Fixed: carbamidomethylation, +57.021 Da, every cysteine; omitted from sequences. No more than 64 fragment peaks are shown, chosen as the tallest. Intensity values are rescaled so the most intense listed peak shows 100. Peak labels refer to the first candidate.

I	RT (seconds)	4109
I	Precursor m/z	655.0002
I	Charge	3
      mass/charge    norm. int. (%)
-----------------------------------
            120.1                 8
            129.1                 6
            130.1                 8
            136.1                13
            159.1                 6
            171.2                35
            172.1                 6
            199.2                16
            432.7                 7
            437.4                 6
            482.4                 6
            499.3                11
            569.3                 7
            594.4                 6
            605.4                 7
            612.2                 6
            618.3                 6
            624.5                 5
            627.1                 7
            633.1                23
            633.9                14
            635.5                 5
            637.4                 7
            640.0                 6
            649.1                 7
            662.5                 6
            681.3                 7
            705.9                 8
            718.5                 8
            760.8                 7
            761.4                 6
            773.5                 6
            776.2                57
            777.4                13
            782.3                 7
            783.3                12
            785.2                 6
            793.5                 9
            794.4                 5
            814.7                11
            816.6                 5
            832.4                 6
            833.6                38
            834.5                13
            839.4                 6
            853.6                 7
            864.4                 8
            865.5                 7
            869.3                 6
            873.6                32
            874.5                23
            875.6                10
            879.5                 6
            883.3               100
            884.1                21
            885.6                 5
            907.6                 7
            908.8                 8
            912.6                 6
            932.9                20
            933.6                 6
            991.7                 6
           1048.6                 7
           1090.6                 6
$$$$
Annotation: 499.3 y_4, 662.5 y_5, 873.6 y_7, 718.5 y_11(2+), 833.6 y_13(2+), 883.3 y_14(2+), 932.9 y_15(2+), 199.2 b_2, 1090.6 b_9, 594.4 b_10(2+), 482.4 y_4-NH3, 171.2 a_2, 776.2 y_6 or y_12(2+), 120.1 immonium F, 136.1 immonium Y, 874.5 y_7 13C
Candidate: VVVDDRFCVPNYPNIR
Probability: 99%
Modified residues: only the fixed ones | Theoretical neutral mass: 1961.9782 Da | Share of listed intensity explained: 51% | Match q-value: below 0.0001 | Source protein: Dihydrolipoyl dehydrogenase (PDHE3II, S8F5G1) | Residues: 345-360 | Observed mass: 1961.979 Da | Stretches of unproven order: R6-V9, P13-R16

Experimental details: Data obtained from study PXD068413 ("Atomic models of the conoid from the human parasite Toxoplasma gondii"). The sample was taken from Toxoplasma gondii. The peptides come from proteins digested with trypsin. The mass spectrometer used for acquisition was Orbitrap Eclipse. Fragment tolerance: 0.5 m/z.